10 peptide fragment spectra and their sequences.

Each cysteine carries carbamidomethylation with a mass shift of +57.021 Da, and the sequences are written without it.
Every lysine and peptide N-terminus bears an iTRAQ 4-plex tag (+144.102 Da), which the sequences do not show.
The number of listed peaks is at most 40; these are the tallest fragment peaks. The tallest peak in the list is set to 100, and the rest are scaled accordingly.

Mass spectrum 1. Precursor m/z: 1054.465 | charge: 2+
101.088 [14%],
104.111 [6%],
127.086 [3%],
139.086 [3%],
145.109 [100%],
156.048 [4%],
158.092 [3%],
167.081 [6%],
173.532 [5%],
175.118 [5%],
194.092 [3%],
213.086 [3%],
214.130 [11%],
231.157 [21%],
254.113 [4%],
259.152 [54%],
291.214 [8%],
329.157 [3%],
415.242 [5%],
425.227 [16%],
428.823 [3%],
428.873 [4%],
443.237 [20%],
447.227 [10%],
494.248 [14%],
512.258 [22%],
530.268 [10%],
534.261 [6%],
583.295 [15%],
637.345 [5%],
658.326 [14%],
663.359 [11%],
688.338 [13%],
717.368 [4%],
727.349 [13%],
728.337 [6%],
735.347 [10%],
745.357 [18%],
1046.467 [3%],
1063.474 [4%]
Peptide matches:
1. NPSSAGSWNSGSSGPGSTGNR [very likely]
Matched intensity: 75%
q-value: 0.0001
Peak identities:
y1 +R: 175.12
y4 +TGN: 447.23
y5 +S: 534.26
y7 +PG: 688.34
y12: 1063.47
b1 +N: 259.15
b3 +PS: 443.24
b4 +S: 530.27
b6 +AG: 658.33
b7 +S: 745.36
y1-17: 158.09
y3-17: 329.16
b3-18: 425.23
b4-18: 512.26
b5-18: 583.30
b7-18: 727.35
b7-17: 728.34
a1: 231.16
a3: 415.24
a7: 717.37
intact tag: 145.11

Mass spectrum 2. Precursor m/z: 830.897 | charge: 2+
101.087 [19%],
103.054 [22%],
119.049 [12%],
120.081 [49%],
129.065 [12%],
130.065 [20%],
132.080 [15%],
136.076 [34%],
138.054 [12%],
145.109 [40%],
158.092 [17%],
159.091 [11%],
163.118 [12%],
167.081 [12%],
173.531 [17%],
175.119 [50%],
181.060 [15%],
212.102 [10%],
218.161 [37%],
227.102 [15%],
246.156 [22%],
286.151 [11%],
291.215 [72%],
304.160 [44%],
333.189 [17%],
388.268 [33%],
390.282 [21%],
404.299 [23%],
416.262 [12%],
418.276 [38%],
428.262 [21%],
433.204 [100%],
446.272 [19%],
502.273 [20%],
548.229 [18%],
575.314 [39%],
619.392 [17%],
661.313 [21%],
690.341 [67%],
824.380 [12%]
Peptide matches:
1. TSLEDFYLDEER [near certain]
Matched intensity: 62%
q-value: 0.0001
Peak identities:
y1 +R: 175.12
y2 +E: 304.16
y3 +E: 433.20
y4 +D: 548.23
y5 +L: 661.31
y6 +Y: 824.38
b1 +T: 246.16
b2 +S: 333.19
b3 +L: 446.27
b4 +E: 575.31
b5 +D: 690.34
y1-17: 158.09
y2-18: 286.15
b3-18: 428.26
a1: 218.16
a3: 418.28
imm F: 120.08
imm Y: 136.08
intact tag: 145.11

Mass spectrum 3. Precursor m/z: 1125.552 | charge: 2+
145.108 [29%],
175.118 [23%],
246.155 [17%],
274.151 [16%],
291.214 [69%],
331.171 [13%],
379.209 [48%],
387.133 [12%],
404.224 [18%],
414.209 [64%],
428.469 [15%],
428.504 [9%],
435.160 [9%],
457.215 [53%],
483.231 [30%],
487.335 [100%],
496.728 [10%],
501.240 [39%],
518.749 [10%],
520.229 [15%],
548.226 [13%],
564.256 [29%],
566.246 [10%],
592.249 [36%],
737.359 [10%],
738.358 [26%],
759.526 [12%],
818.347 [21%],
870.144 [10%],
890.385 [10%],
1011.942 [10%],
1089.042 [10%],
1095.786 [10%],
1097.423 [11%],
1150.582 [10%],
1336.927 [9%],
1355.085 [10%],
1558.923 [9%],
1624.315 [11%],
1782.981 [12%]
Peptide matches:
1. EGTCPEAPTDECKPVK [very likely]
Matched intensity: 50%
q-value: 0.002
Peak identities:
y1 +K: 291.21
y3 +PV: 487.34
y4 +K: 759.53
b1 +E: 274.15
b2 +G: 331.17
b4 +TC: 592.25
b6 +PE: 818.35
b3-18: 414.21
a1: 246.16
a3: 404.22
a4: 564.26
int CPE: 387.13
intact tag: 145.11

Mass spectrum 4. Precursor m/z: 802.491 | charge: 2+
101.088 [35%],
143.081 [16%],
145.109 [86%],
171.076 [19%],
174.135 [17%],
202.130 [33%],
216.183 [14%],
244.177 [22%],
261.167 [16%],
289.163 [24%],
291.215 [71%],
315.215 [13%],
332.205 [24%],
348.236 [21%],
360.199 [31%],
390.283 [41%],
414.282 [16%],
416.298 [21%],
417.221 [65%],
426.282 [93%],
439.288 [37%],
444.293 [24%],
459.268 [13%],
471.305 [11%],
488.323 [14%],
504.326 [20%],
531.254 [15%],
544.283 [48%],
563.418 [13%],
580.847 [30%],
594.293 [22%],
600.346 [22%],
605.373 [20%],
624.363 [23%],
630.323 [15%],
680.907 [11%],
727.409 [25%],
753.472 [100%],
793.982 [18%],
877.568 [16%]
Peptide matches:
1. VLSPADKTNVK [near certain]
Matched intensity: 50%
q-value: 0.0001
Peak identities:
y1 +K: 291.22
y2 +V: 390.28
y3 +N: 504.33
y4 +T: 605.37
y5 +K: 877.57
y5(2+): 439.29
y8(2+) +PAD: 580.85
y9(2+) +S: 624.36
y10(2+) +L: 680.91
b1 +V: 244.18
b3 +LS: 444.29
b6 +PAD: 727.41
b3-18: 426.28
a1: 216.18
a3: 416.30
precursor-17(2+): 793.98
int ADK: 459.27
intact tag: 145.11

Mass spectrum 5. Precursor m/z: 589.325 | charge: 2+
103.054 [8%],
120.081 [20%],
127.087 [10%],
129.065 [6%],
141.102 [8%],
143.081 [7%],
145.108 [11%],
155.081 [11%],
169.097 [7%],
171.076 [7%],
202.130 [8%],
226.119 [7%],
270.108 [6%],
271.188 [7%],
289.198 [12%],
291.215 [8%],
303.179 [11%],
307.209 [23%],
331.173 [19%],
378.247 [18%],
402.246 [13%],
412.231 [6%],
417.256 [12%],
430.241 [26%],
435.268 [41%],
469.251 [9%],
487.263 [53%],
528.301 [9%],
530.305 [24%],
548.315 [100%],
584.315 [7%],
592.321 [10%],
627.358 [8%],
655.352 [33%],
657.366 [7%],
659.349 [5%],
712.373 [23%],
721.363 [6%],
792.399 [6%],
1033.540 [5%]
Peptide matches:
1. LQAEAFQAR [very likely]
Matched intensity: 10%
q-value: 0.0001
Peak identities:
y5: 592.32
y6 +E: 721.36
y7 +A: 792.40
b5: 657.37
imm F: 120.08
intact tag: 145.11

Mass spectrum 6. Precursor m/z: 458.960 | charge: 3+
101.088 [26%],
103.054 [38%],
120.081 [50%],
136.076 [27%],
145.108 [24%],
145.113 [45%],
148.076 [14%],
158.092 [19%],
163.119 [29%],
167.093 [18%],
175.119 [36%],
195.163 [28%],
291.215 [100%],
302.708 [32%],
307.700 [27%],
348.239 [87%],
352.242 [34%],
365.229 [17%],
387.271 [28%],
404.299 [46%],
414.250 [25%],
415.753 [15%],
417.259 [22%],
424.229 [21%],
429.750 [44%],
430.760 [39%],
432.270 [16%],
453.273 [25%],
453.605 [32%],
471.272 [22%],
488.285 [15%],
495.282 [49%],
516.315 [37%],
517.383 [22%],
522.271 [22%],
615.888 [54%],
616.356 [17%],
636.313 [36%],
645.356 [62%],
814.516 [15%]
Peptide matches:
1. SGKPAELLK [near certain]
Matched intensity: 23%
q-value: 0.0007
Peak identities:
y1 +K: 291.22
y2 +L: 404.30
y3 +L: 517.38
y6 +PAE: 814.52
b5(2+): 365.23
b6(2+) +E: 429.75
y2-17: 387.27
intact tag: 145.11

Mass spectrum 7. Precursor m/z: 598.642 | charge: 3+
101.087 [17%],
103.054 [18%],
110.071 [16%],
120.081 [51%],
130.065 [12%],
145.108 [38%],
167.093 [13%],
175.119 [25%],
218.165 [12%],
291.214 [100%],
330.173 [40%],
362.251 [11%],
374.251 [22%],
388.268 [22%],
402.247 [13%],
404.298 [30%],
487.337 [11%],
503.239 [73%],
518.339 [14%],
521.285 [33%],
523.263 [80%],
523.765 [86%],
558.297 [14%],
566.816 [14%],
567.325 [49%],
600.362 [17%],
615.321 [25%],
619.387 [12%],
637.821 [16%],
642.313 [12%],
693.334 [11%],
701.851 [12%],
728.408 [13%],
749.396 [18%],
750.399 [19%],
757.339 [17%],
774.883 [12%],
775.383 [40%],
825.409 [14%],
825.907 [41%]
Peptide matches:
1. TFQLDTAVDRPCAR [very likely]
Matched intensity: 44%
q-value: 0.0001
Peak identities:
y1 +R: 175.12
y4 +PCA: 503.24
y5(2+) +R: 330.17
y9(2+): 523.26
b3 +TFQ: 521.29
b5 +LD: 749.40
b12(2+): 774.88
y5-17: 642.31
y6-17: 757.34
imm F: 120.08
intact tag: 145.11
y9(2+) iso1: 523.77

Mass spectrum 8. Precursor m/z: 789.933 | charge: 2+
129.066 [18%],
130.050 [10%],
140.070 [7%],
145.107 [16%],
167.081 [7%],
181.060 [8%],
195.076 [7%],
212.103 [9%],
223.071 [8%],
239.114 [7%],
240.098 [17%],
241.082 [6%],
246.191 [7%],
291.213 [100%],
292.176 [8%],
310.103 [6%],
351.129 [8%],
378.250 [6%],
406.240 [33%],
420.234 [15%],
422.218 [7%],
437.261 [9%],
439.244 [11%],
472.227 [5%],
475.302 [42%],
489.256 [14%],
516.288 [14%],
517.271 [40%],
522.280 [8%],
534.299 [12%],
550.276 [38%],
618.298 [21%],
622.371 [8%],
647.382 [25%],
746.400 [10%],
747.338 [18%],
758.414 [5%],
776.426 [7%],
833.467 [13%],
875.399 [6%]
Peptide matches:
1. YGGQPVPNFPSK [near certain]
Matched intensity: 38%
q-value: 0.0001
Peak identities:
y1 +K: 291.21
y2 +S: 378.25
y3 +P: 475.30
y4 +F: 622.37
y6 +PN: 833.47
b3 +YGG: 422.22
b4 +Q: 550.28
b6 +PV: 746.40
a4: 522.28

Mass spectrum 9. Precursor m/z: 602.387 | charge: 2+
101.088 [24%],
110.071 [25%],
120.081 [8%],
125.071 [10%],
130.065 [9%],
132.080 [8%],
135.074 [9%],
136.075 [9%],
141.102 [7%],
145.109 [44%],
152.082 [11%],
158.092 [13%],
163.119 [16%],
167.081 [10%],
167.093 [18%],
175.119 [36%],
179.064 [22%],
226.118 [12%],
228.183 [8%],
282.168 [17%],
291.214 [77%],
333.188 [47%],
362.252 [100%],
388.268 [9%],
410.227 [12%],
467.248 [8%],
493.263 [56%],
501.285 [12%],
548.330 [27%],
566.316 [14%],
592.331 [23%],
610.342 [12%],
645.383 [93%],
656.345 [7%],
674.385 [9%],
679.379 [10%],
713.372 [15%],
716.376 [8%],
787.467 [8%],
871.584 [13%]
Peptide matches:
1. KLILDSAR [very likely]
Matched intensity: 20%
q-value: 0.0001
Peak identities:
y1 +R: 175.12
y3 +SA: 333.19
y6 +ILD: 674.39
y7 +L: 787.47
b5: 871.58
y1-17: 158.09
intact tag: 145.11

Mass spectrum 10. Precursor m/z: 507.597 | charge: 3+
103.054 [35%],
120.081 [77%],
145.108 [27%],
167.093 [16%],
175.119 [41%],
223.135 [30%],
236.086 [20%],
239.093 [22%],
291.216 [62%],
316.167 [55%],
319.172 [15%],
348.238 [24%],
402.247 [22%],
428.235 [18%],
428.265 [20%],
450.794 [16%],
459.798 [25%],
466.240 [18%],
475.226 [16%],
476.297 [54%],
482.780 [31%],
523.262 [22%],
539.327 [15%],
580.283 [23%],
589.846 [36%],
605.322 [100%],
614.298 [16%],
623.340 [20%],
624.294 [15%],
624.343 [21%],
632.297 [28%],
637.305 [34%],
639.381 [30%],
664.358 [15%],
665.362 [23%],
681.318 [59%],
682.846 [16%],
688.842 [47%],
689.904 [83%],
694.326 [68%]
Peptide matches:
1. IETSSLDGENRR [very likely]
Matched intensity: 16%
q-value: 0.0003
Peak identities:
y1 +R: 175.12
y3(2+) +NR: 223.14
y5(2+) +GE: 316.17
y11(2+): 632.30
y3-17: 428.24
y5-17: 614.30
intact tag: 145.11

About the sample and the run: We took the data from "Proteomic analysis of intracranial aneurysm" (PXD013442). Taxonomy: Homo sapiens. Pooled tissue disrupted in liquid nitrogen, lysed in 0.5% SDS/100 mM TEAB, BCA assay; serum pooled and depleted with MARS-14 column; iTRAQ labelling; LC-MS/MS on LTQ Orbitrap. enzyme=trypsin. Spectra from LTQ Orbitrap, fragmentation method HCD.